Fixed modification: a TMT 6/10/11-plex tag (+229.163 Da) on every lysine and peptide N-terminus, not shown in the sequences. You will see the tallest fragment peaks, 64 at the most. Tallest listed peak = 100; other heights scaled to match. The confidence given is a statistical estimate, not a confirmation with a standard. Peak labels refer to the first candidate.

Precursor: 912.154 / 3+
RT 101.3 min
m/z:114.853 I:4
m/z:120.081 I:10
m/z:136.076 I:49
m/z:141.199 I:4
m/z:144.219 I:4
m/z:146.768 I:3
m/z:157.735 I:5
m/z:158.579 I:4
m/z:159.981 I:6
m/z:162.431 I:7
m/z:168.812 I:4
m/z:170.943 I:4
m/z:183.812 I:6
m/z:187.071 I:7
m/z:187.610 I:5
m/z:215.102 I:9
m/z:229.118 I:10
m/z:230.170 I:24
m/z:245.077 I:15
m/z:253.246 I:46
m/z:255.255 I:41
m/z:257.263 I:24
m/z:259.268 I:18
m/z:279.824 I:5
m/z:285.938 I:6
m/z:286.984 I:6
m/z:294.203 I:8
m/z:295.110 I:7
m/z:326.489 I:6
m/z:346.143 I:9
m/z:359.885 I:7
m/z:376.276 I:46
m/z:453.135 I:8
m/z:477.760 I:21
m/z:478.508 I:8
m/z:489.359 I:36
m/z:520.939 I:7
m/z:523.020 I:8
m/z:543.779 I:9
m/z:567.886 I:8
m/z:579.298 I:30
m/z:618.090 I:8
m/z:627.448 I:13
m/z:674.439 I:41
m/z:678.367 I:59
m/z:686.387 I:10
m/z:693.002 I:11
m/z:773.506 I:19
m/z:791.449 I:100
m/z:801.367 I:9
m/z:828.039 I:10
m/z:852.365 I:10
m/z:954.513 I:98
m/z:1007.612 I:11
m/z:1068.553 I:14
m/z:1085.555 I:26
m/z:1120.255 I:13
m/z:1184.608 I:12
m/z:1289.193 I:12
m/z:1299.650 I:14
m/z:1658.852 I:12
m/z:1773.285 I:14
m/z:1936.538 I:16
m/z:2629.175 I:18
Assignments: Y immonium at 136.08, internal-DA at 187.07, internal-VD at 215.10, internal-EV at 229.12, cleaved tag at 230.17, internal-DE at 245.08, internal-YM at 295.11, internal-MVD at 346.14, y_1 at 376.28, y_2 at 489.36, b_3 at 579.30, y_4 at 674.44, b_4 at 678.37, y_5 at 773.51, b_5 at 791.45, b_6 at 954.51, y_7 at 1007.61, b_7 at 1085.56, b_9 at 1299.65
Rank 1: GYEVIYMVDAIDEYAVGQLK
Probability: 0.50
Lower-ranked matches: GYEVLYMVDAIDEYAVGQLK (confidence 0.50)
The I/L forms fit the peaks equally well.
Precursor neutral mass: 2733.440 Da

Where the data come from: The sample under study is from Lathyrus oleraceus subsp. oleraceus. Conditions of this sample: material: seed protein isolate. Proteolysis was carried out with trypsin. Acquired on Q Exactive.